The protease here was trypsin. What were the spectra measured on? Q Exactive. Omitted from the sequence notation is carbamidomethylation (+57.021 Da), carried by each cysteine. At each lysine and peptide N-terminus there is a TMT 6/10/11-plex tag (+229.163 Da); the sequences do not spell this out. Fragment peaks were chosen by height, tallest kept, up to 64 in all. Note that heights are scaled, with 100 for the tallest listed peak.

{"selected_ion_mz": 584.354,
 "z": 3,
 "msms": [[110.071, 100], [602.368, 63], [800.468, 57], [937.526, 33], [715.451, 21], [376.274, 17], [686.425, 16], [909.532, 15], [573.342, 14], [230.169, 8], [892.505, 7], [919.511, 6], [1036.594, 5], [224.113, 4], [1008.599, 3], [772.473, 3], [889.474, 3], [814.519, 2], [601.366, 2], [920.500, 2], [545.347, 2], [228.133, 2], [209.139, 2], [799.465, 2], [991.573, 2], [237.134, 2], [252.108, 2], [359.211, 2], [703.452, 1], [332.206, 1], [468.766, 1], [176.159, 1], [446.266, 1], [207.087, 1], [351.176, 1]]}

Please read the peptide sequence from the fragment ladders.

The 3+ precursor at m/z 584.354 corresponds to a neutral mass of 1750.040 Da.

y ions in order from the C-terminus, measured from water plus a proton (19.018):
y1 376.274: +357.256 = K(+229.16)
y3 602.368: +226.094 = a gap, perhaps E + P
y4 715.451: +113.083 = L/I
y5 814.519: +99.068 = V
MH+ minus the last y ion: 936.53 = a gap that this step does not resolve

The b series goes from the N-terminus, and its starting value is a proton (1.007):
b1 359.211: +358.204 = E with the terminal +229.16
b3 573.342: +214.131 = a gap, perhaps L/I + T
b4 686.425: +113.083 = L/I
b5 800.468: +114.043 = N
b6 937.526: +137.058 = H
b7 1036.594: +99.068 = V

That gives E[214.131]LNHVL[226.094]K; these steps do not settle the rest. L = Leu or Ile.

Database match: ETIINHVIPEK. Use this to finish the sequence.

214.131: TI, 214.132 by calculation
226.094: PE, 226.095 by calculation
Its calculated mass is 1750.039 Da, and the precursor gives 1750.040.

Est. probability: 99%
Peaks accounted for: y(1) at 376.27 | y(3) at 602.37 | y(4) at 715.45 | y(5) at 814.52 | b(1) at 359.21 | b(3) at 573.34 | b(4) at 686.43 | b(5) at 800.47 | b(6) at 937.53 | b(7) at 1036.59 | b(6)-H2O at 919.51 | b(6)-NH3 at 920.50 | a(3) at 545.35 | a(5) at 772.47 | a(6) at 909.53 | a(7) at 1008.60 | internal-HV-CO at 209.14 | internal-NH-CO at 224.11 | internal-IN at 228.13 | internal-HV at 237.13 | internal-NH at 252.11 | internal-NHV at 351.18 | immonium H at 110.07 | tag ion at 230.17